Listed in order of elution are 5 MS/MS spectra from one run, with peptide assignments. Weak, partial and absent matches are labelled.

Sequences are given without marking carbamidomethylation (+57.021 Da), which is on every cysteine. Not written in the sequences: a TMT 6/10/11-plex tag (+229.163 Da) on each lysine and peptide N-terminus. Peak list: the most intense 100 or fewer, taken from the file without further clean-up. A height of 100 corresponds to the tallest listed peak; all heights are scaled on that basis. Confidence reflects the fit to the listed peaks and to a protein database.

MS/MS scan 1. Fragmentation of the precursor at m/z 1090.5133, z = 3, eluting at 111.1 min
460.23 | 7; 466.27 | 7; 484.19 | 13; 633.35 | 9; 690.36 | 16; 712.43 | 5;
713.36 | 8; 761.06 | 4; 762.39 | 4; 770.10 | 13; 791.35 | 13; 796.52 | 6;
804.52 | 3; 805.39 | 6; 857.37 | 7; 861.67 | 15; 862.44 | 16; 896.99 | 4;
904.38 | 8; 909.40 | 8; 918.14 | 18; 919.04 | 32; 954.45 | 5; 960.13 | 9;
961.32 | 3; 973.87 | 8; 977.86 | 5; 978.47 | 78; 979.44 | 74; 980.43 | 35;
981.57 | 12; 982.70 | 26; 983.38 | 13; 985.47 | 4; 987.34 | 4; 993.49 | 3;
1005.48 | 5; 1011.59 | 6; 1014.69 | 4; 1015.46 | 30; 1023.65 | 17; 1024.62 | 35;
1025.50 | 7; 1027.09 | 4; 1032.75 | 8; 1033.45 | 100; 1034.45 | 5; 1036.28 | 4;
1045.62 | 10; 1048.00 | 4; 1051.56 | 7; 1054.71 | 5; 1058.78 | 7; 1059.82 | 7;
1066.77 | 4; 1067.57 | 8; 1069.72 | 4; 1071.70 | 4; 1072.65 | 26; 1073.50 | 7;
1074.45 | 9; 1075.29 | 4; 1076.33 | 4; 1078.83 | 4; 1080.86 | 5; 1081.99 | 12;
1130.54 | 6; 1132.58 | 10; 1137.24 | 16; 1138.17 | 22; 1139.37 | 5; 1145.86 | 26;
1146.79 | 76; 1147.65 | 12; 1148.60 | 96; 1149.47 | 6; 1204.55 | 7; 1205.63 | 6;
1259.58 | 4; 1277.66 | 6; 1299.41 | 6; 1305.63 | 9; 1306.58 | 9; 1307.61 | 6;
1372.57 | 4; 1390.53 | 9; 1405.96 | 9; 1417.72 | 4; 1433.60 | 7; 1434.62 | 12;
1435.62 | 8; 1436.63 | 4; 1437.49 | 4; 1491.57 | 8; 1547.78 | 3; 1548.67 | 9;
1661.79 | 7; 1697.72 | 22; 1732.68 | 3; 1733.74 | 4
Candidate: DDGMNFTQCHTANIQTLIPTSSETNSR with an M+2 precursor (weak); alternatively DDGMNFTQCHTAN[Deamidated]IQTLIPTSSETNSR with an M+1 precursor (very weak); alternatively DDGMNFTQ[Deamidated]CHTANIQTLIPTSSETNSR with an M+1 precursor (very weak); alternatively DDGMN[Deamidated]FTQCHTANIQTLIPTSSETNSR with an M+1 precursor (very weak)
Annotation for the leading candidate: 861.67 b13++ | 909.40 b6 | 918.14 b14++ or y24+++ | 978.47 y9 | 985.47 y18++ | 993.49 b7-NH3 | 1023.65 b16-H2O++ | 1074.45 y10-NH3 | 1075.29 y10-NH3 iso1 | 1145.86 b18++ | 1204.55 y11 | 1205.63 y11 iso1 | 1305.63 y12 | 1306.58 y12 iso1 | 1433.60 y13

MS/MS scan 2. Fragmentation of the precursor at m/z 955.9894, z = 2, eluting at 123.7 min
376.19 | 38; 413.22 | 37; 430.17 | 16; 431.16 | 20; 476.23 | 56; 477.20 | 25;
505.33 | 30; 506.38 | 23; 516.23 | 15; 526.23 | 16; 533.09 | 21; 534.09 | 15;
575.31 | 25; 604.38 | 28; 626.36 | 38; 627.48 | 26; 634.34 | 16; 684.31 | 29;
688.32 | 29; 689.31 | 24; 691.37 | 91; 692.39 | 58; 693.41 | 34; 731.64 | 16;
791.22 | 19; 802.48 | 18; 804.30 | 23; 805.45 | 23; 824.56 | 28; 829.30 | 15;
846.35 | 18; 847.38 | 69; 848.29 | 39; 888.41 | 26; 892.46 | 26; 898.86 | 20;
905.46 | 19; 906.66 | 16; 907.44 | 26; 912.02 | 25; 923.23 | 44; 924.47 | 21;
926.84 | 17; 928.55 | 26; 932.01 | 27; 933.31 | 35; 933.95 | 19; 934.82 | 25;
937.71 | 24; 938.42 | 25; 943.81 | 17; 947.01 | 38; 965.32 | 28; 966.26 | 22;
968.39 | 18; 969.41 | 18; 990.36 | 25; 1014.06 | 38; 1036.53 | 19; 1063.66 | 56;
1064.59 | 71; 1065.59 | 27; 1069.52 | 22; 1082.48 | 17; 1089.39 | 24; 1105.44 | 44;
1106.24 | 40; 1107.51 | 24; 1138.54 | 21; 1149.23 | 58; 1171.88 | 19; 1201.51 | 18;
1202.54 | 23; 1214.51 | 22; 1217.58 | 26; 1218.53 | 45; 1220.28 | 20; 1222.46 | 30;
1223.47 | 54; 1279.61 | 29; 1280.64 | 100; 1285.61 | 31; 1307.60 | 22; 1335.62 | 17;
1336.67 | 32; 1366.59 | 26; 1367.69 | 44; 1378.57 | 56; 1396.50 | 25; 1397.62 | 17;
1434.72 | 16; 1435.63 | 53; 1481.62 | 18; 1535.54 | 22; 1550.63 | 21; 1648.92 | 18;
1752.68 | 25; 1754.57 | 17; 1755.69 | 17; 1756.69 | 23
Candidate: MDVLGTVGSCGAPNFR with an M+1 precursor (weak)
Annotation: 476.23 b2 | 477.20 b2 iso1 | 516.23 y4-NH3 | 533.09 y4 or y10++ | 575.31 b3 | 604.38 y5 | 688.32 b4 | 804.30 y7-NH3 | 846.35 b6 | 965.32 y9 | 1064.59 y10 | 1065.59 y10 iso1 | 1089.39 b9 | 1222.46 y12 | 1335.62 y13 | 1434.72 y14

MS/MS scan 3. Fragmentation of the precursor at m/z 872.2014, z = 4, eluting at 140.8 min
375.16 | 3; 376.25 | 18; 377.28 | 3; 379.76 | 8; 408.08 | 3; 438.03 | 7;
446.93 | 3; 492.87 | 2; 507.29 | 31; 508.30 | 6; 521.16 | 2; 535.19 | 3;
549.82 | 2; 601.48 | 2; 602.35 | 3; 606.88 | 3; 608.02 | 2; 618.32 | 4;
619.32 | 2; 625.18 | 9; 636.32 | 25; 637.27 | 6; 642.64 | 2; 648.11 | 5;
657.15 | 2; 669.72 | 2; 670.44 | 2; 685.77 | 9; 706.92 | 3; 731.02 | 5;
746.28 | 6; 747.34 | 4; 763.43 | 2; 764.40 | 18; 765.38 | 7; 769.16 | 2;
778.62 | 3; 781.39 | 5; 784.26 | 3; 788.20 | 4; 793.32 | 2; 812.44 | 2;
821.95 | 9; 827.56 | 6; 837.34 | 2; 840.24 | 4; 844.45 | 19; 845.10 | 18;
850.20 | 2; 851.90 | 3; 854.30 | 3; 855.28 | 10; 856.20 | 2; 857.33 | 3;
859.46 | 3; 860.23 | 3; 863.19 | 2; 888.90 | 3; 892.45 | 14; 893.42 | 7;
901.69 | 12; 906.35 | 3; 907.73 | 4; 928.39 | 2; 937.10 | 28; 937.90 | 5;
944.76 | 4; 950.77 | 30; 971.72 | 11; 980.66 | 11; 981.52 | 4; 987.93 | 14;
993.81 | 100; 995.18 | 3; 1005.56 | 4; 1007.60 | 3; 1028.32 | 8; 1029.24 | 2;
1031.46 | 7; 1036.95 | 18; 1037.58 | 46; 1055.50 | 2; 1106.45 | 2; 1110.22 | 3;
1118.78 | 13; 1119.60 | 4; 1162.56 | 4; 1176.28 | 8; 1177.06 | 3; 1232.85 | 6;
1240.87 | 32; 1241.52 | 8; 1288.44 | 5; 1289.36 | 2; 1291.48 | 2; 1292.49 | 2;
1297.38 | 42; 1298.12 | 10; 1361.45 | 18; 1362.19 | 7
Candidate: NGKPENNTM[Oxidation]NINASIYDEIQQEMK with an M+1 precursor (very strong)
Calculated monoisotopic mass: 3483.7583 Da | Intensity explained: 42% | Backbone bonds with an ion: 13 of 23 | Organism: Homo sapiens
Annotation: 376.25 y1 | 377.28 y1 iso1 | 507.29 y2 | 508.30 y2 iso1 | 618.32 y3-H2O | 636.32 y3 | 637.27 y3 iso1 | 764.40 y4 | 765.38 y4 iso1 | 844.45 b11++ | 892.45 y5 | 893.42 y5 iso1 | 901.69 b12++ | 937.10 b13++ | 971.72 b14-H2O++ | 980.66 b14++ | 1005.56 y6 | 1036.95 b15++ | 1118.78 b16++ | 1176.28 b17++ | 1240.87 b18++ | 1297.38 b19++ | 1361.45 b20++

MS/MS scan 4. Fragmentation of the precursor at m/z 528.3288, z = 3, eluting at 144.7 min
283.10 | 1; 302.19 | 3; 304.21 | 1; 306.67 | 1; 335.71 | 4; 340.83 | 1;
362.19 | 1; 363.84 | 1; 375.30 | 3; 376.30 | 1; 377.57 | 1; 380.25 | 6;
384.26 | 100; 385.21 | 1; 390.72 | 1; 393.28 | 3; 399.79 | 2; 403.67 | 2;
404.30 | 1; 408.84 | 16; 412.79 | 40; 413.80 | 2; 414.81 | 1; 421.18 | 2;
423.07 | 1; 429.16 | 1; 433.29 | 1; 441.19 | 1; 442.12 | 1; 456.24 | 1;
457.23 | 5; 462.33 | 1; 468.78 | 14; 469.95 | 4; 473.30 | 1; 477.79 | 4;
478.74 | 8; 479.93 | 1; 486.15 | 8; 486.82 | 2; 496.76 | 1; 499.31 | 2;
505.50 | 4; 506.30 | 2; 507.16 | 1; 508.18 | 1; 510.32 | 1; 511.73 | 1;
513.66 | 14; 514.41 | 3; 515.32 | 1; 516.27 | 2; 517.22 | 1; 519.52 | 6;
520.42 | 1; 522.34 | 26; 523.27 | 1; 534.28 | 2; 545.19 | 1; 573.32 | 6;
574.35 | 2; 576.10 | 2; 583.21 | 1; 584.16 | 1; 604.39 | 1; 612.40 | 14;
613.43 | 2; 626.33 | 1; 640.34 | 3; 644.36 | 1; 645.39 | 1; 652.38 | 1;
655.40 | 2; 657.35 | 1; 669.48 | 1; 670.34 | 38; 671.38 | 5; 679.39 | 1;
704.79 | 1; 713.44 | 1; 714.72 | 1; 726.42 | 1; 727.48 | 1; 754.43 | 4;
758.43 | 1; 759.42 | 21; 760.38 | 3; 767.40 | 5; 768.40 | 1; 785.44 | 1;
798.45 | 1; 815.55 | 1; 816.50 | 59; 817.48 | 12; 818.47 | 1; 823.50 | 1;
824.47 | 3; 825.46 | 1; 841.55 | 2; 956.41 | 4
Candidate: GVLLFGPPGT[Dehydrated]GK (strong)
Calculated monoisotopic mass: 1581.9648 Da | Intensity explained: 72% | Backbone bonds with an ion: 5 of 11 | Organism: Homo sapiens
Annotation: 335.71 y5++ | 384.26 y6++ | 399.79 b6-H2O++ | 408.84 b6++ | 412.79 y7++ | 457.23 b7++ | 486.15 y8++ | 522.34 parent-H2O+++ | 573.32 y4 | 574.35 y4 iso1 | 612.40 b4 | 613.43 b4 iso1 | 670.34 y5 | 671.38 y5 iso1 | 759.42 b5 | 760.38 b5 iso1 | 767.40 y6 | 768.40 y6 iso1 | 816.50 b6 | 817.48 b6 iso1 | 824.47 y7 | 825.46 y7 iso1

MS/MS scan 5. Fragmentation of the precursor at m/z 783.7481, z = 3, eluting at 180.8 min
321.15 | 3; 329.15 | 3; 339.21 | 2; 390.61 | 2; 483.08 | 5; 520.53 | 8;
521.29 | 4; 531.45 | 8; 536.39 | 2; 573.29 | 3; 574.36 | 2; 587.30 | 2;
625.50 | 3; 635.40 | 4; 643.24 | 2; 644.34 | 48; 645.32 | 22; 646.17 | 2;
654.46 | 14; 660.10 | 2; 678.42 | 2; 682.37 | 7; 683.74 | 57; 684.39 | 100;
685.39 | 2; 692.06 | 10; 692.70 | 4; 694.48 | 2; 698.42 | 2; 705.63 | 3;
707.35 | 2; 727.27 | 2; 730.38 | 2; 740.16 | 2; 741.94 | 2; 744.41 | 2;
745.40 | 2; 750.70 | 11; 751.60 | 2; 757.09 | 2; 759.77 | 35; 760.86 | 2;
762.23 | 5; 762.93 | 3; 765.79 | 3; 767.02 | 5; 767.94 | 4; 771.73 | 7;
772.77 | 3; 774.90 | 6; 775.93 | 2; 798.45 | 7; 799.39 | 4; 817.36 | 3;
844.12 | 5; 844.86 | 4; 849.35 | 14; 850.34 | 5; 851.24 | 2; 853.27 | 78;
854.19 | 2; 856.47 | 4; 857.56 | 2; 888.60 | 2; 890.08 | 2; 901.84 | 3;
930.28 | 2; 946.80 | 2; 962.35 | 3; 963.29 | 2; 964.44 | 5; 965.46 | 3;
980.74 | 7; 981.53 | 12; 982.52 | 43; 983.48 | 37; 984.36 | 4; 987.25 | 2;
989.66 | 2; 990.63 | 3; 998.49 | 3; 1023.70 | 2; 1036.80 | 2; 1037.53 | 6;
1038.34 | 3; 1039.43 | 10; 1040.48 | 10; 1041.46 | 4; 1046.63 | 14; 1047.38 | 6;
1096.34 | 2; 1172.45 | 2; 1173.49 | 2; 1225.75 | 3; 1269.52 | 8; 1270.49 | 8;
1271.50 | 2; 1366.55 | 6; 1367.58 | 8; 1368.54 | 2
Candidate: VPFAPGPSPPPLLGNMDQER with an M+1 precursor (very strong)
Calculated monoisotopic mass: 2347.2197 Da | Intensity explained: 39% | Backbone bonds with an ion: 8 of 19 | Organism: Homo sapiens
Annotation: 329.15 b1 | 573.29 b3 | 635.40 y11++ | 644.34 b4 | 645.32 b4 iso1 | 683.74 y12++ | 750.70 b13++ | 798.45 b6 | 799.39 b6 iso1 | 849.35 y7 | 850.34 y7 iso1 | 853.27 y16++ | 962.35 y8 | 963.29 y8 iso1 | 982.52 b8 | 1269.52 y11

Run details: Biological source: Homo sapiens. Sample details: run type: fraction series; strain: Jurkat; material: cells; health: T-cell acute lymphoblastic leukemia cell line; time: 4 hours; tmt channels: vehicle (DMSO) x3, ALV1 1 µM, ALV2 1 µM; fraction: 6. Protein cleavage by trypsin. Spectra from Orbitrap Fusion Lumos, fragmentation method CID. The fragment scans are low resolution (about ±0.5 m/z).